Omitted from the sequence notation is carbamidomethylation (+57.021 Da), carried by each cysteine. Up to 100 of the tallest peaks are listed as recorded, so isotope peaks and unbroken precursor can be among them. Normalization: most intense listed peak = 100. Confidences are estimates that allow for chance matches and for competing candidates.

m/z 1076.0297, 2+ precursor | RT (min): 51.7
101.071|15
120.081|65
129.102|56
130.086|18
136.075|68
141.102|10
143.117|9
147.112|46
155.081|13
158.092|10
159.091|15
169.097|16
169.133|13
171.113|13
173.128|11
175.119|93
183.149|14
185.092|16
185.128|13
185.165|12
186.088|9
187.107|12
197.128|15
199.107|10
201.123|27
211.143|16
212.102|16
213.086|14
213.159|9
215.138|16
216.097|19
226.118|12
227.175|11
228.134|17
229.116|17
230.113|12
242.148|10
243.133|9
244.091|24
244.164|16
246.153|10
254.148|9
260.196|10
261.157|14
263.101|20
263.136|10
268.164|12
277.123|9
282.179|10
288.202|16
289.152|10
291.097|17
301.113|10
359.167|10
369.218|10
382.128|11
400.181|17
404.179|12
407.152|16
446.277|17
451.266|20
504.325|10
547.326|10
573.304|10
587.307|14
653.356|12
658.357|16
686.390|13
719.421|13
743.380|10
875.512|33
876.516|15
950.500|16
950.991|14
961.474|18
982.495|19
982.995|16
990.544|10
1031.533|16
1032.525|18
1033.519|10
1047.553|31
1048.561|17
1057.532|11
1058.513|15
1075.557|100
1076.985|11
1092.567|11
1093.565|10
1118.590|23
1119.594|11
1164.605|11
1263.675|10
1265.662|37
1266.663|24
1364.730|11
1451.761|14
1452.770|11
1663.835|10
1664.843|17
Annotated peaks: 175.12 (y1); 288.20 (y2); 719.42 (y6); 875.51 (y8); 990.54 (y9); 1047.55 (y10); 1118.59 (y11); 1265.66 (y12); 1364.73 (y13); 1451.76 (y14); 186.09 (b2); 301.11 (b3); 158.09 (a2); 244.09 (int(AGD)); 400.18 (int(PSSQ)); 101.07 (Q immonium); 120.08 (F immonium); 876.52 (y8 13C); 1048.56 (y10 13C); 1119.59 (y11 13C); 1266.66 (y12 13C); 1452.77 (y14 13C)
Best match: GQDPSSQSVFAGDGVFGQVIR
ID confidence: 0.99
Chemical formula: C93H143N27O32
Precursor mass error: +2.6 ppm
Explained intensity: 29%
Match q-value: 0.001
Residues the ladder does not order: G1-Q2, P4-Q7, G14-V15, F16-V19

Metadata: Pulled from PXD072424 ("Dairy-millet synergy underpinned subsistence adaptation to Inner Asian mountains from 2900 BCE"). Sample details: organism: Homo sapiens; material: dental calculus; extract: EDTA demineralization, FASP tryptic digest. The proteins were cleaved with trypsin. The measurements were made on Q Exactive HF.